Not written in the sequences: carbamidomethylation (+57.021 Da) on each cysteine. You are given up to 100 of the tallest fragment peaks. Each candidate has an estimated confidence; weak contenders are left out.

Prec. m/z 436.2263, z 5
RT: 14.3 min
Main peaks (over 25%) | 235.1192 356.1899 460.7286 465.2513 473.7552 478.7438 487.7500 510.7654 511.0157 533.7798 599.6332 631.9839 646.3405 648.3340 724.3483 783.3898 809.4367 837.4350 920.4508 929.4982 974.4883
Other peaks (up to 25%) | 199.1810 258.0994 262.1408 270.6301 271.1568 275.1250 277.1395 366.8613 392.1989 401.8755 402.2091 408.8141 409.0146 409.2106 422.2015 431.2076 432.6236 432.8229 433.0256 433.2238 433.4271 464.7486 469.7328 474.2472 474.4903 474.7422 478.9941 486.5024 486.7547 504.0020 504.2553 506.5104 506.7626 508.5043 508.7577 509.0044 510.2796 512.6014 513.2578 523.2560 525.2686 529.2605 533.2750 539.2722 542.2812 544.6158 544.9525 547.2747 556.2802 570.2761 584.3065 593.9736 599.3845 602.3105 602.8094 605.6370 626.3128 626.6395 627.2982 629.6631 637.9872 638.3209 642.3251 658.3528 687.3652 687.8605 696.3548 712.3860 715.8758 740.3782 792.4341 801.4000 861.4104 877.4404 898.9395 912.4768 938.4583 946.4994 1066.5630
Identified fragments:
  262.14 y2
  409.21 y3
  523.26 y4
  792.43 y6
  929.50 y7
  465.25 y7++
  1066.56 y8
  533.78 y8++
  356.19 y8+++
  602.31 y9++
  401.88 y9+++
  687.37 y11++
  715.88 y12++
  539.27 y14+++
  648.33 y18+++
  408.81 y19^5
  235.12 b2
  861.41 b10
  431.21 b10++
  974.49 b11
  487.75 b11++
  556.28 b12++
  912.48 y7-NH3
  525.27 y8-NH3++
  422.20 b10-H2O++
  478.74 b11-H2O++
  547.27 b12-H2O++
  946.50 a11
  432.62 parent-H2O^5
  432.82 parent-NH3^5
  402.21 y9+++ isotope
  409.01 y19^5 isotope
  433.03 parent-NH3^5 isotope
  433.22 parent-NH3^5 2nd isotope
  433.43 parent-NH3^5 3rd isotope
  602.81 y9++ isotope
  687.86 y11++ isotope
Best hit: HPGGRGNAGGLHHHRINFDK, probability 99%
Calculated mass: 2176.0899 Da
Explained intensity: 40%
Backbone bonds with an ion: 13 of 19
Protein: Large ribosomal subunit protein uL15 (RPL27A, P46776)
Location: 28-47
Organism: Homo sapiens

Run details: The sample comes from Homo sapiens. Proteolytic enzyme: trypsin. Method used for fragmentation: HCD.